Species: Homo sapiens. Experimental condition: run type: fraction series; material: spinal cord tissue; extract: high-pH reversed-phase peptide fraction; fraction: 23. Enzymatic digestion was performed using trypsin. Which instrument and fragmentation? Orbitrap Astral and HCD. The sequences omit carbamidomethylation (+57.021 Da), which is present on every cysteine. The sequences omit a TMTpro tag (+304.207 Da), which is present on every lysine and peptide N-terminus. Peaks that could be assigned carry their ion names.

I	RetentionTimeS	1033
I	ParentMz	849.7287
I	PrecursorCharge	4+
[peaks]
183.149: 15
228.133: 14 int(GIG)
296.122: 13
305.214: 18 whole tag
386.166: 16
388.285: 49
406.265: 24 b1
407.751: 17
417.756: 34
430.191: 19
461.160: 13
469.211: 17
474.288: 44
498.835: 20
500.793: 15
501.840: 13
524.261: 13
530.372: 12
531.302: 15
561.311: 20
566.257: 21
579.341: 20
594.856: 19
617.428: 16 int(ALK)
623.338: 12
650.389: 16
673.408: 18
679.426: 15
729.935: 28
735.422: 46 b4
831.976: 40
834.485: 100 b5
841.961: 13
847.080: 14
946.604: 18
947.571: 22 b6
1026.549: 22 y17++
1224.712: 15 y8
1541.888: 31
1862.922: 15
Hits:
- TITDVINIGIGGSDLGPLMVTEALKPY	60%
Measured neutral mass: 3394.886 Da